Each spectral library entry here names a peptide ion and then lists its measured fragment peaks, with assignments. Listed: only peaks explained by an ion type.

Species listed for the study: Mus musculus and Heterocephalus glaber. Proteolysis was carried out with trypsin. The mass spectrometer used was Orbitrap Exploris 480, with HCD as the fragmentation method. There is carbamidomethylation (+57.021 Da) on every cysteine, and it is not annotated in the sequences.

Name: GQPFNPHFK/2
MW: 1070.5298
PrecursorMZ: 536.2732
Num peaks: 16
110.071 15 imm(H)
129.103 36 y1-H2O
147.113 21 y1
169.061 43 b2-NH3
186.087 67 b2
217.135 20 int PF-CO
235.119 32 int PH
245.131 14 int PF
294.180 17 y2
359.174 18 int PFN
431.240 25 y3
443.735 29 y7^2+
528.292 95 y4
642.333 36 y5
789.410 47 y6
886.464 100 y7
Estimated confidence: secure, 99%

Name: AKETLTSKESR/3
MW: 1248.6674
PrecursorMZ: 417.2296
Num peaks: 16
175.119 24 y1
262.152 60 y2
354.190 26 y6^2+
391.200 71 y3
393.551 21 y10^3+
410.732 23 y7^2+
411.228 23 p-H2O^3+
411.556 15 p-NH3^3+
461.252 35 y8^2+
516.768 96 y9-H2O^2+
519.289 39 y4
525.773 70 y9^2+
606.320 87 y5
690.346 18 y6-NH3
707.372 100 y6
820.450 31 y7
Estimated confidence: secure, 98%

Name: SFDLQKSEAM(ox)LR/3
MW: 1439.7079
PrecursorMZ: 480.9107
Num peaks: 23
120.081 32 imm(F)
175.119 4 y1
201.124 22 int DL-CO
207.113 100 a2
229.120 5 int DL
235.107 15 b2
350.135 8 b3
425.729 8 y7^2+
442.282 5 y4-CH4SO
489.754 5 y8^2+
506.274 9 y4
514.302 6 y9-CH4SO^2+
546.298 4 y9^2+
546.805 5 y9^2+ iso1
571.317 5 y5-CH4SO
571.812 12 y10-CH4SO^2+
603.813 16 y10^2+
635.321 9 y5
658.353 27 y6-CH4SO
722.354 33 y6
786.446 15 y7-CH4SO
850.446 16 y7
914.507 5 y8-CH4SO
Estimated confidence: secure, 99%

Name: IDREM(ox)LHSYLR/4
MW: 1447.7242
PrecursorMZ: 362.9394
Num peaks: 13
110.071 61 imm(H)
136.076 11 imm(Y)
175.119 33 y1
251.104 32 int SY
288.202 12 y2
338.182 22 y5^2+
386.207 10 y6-NH3^2+
445.887 50 y10^3+
451.265 60 y3
538.299 100 y4
633.302 16 a5
661.296 22 b5
675.355 16 y5
Estimated confidence: secure, 99%

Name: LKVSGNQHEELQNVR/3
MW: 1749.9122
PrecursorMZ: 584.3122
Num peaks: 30
110.072 10 imm(H)
175.120 10 y1
225.160 4 b2-NH3
242.186 20 b2
274.188 4 y2
341.256 10 b3
358.172 5 int VSGN
388.231 10 y3
512.761 21 y8^2+
516.293 14 y4
546.616 16 y14^3+
561.779 4 b10^2+
567.789 7 y9-H2O^2+
568.283 9 y9-NH3^2+
576.792 4 y9^2+
629.379 18 y5
633.811 5 y10^2+
653.810 4 y11-NH3^2+
654.312 6 y11-NH3^2+ iso1
662.326 21 y11^2+
696.839 10 y12-H2O^2+
697.331 20 y12-NH3^2+
705.840 84 y12^2+
746.372 14 y13-H2O^2+
746.863 29 y13-NH3^2+
755.375 100 y13^2+
758.417 36 y6
819.432 11 y14^2+
887.461 51 y7
1024.522 33 y8
Estimated confidence: secure, 99%